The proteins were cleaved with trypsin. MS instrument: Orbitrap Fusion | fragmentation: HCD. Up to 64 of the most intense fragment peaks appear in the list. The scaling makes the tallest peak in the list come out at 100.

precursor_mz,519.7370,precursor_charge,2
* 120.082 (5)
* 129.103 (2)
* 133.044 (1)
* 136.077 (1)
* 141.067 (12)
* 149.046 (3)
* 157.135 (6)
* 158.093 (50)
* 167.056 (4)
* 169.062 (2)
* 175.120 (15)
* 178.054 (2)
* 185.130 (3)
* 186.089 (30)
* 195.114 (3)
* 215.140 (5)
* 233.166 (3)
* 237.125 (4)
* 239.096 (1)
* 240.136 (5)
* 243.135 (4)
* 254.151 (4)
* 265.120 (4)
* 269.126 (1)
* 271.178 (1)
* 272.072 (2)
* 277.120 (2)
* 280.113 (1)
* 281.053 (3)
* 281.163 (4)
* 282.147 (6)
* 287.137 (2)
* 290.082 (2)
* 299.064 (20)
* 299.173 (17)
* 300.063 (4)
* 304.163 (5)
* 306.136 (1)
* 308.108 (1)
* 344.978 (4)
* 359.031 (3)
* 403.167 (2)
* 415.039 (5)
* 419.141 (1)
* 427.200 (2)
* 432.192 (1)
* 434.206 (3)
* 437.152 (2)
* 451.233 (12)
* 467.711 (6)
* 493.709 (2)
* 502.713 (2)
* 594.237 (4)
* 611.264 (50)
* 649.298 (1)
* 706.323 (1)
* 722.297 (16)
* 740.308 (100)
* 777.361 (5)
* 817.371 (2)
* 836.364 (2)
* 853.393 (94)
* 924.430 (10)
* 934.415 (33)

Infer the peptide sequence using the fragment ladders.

Precursor neutral mass is 1037.459 Da (m/z 519.7370, charge state 2+).

Beginning at water plus a proton (19.018), read the y ions from the C-terminus:
y1 175.120: +156.102 = R
y2 304.163: +129.043 = E
y3 451.233: +147.070 = F
y4 611.264: +160.031 = C(+57.02)
y5 740.308: +129.044 = E
y6 853.393: +113.085 = L/I
y7 924.430: +71.037 = A
Step from the last y ion to MH+: 114.04 = N

b series (read from the N-terminus; start 1.007, a proton):
b2 186.089: +185.082 = a gap that may be A + N, or G + Q (this step gives no order)
b3 299.173: +113.084 = L/I

The sequence assigned to this spectrum is NALEC[Carbamidomethyl]FER, and its computed mass is 1037.460 Da. Telling L from I takes more than these masses.

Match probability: 0.99
Annotation:
120.08,F immonium
133.04,C(cam) immonium
157.14,int AL-CO
158.09,a2
169.06,b2-NH3
175.12,y1
185.13,int AL
186.09,b2
215.14,int LE-CO
243.14,int LE
271.18,a3
272.07,int EC[Carbamidomethyl]-H2O
277.12,int FE
280.11,int C[Carbamidomethyl]F-CO
281.16,b3-H2O
282.15,b3-NH3
287.14,y2-NH3
290.08,int EC[Carbamidomethyl]
299.17,b3
304.16,y2
306.14,y4++
308.11,int C[Carbamidomethyl]F
403.17,int LEC[Carbamidomethyl]
419.14,int EC[Carbamidomethyl]F-H2O
427.20,y6++
434.21,y3-NH3
437.15,int EC[Carbamidomethyl]F
451.23,y3
594.24,y4-NH3
611.26,y4
722.30,y5-H2O
740.31,y5
836.36,y6-NH3
853.39,y6
924.43,y7